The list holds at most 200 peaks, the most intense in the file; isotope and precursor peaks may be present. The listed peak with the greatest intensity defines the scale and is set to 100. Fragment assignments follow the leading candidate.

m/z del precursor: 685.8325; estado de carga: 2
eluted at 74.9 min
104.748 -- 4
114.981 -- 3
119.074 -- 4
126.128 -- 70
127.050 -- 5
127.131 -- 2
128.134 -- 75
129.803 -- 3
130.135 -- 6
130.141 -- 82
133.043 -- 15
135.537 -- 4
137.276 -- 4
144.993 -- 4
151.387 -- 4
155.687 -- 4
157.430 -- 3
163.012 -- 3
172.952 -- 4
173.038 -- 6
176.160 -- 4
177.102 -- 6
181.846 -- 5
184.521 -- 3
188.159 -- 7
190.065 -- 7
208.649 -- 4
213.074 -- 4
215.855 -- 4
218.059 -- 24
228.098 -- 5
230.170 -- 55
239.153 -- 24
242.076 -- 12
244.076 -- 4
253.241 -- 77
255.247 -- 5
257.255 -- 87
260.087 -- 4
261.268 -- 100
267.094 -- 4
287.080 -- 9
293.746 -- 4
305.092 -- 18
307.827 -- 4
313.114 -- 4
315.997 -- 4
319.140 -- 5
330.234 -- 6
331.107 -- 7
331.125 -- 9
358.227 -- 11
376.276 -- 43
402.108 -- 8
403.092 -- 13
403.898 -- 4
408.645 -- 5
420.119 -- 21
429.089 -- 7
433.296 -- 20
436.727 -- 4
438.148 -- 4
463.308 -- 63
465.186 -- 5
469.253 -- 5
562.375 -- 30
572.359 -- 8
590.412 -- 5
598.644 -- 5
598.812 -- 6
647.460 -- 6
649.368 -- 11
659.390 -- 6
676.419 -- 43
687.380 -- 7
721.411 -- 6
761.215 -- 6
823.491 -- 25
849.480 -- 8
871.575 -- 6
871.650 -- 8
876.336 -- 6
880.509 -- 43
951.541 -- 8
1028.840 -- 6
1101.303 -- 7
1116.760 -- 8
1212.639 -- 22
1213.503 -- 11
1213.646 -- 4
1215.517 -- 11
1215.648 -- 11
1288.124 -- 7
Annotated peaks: y1 +K[TMT6plex] at 376.28 | y2 +S at 463.31 | y3 +V at 562.38 | y4 +N at 676.42 | y5 +F at 823.49 | y6 +G at 880.51 | y7 +A at 951.54 | b2 +C[Carbamidomethyl]G at 218.06 | b3 +S at 305.09 | b4 +D at 420.12 | y4-NH3 at 659.39 | b3-H2O at 287.08 | b4-H2O at 402.11 | a1 at 133.04 | a2 at 190.07 | GSD-H2O internal at 242.08 | GSD internal at 260.09 | GFN internal at 319.14 | GSDA internal at 331.13 | whole tag at 230.17 | reporter ion at 126.13 | reporter ion at 127.13 | reporter ion at 128.13 | reporter ion at 130.14 | reporter ion at 130.14
Candidate: C[Carbamidomethyl]GSDAGFNVSK[TMT6plex], 99%
Elemental formula: C54[13C]4H92N15[15N]O20S; Precursor error: +0.4 ppm; Backbone bonds with an ion: 9 of 10; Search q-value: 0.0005; Taxon: Mytilus galloprovincialis; Measured neutral mass: 1369.650 Da

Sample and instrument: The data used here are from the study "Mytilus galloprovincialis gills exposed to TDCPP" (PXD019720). The material is from Mytilus galloprovincialis. The sample: run type: fraction series; material: gills; mixed conditions: control, solvent control (acetone) and TDCPP 10 µg/L at 7 and 28 days; extract: high pH reversed-phase peptide fraction; fraction: fraction 3. Digested with trypsin. Instrument for these spectra: LTQ Orbitrap Elite.